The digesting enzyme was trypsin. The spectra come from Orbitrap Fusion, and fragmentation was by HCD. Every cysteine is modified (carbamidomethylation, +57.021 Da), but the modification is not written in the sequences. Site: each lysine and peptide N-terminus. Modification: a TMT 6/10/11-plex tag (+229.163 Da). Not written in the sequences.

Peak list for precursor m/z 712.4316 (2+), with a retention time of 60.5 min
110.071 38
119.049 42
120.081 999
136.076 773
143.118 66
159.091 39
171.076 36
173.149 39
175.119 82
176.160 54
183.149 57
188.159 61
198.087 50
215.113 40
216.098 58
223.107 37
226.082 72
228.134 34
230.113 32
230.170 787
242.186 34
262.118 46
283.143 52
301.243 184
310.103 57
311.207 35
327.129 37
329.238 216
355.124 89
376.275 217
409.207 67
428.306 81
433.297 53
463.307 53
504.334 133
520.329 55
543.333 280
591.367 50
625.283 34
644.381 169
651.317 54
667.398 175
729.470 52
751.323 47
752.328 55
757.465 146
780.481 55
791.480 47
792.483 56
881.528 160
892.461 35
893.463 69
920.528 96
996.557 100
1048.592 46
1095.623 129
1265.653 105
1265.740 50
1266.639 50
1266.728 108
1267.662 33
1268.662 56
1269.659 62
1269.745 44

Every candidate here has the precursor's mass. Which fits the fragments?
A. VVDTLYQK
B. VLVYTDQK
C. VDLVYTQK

Option A: VVDTLYQK. A count of matched b and y ions gives 14 for A, 6 for B and 6 for C.

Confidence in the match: confident
Assigned peaks:
m/z 136.076: immonium Y
m/z 230.170: tag ion
m/z 301.243: a1
m/z 329.238: b1
m/z 376.275: y1
m/z 428.306: b2
m/z 504.334: y2
m/z 543.333: b3
m/z 644.381: b4
m/z 667.398: y3
m/z 729.470: a5
m/z 757.465: b5
m/z 780.481: y4
m/z 881.528: y5
m/z 920.528: b6
m/z 996.557: y6
m/z 1048.592: b7
m/z 1095.623: y7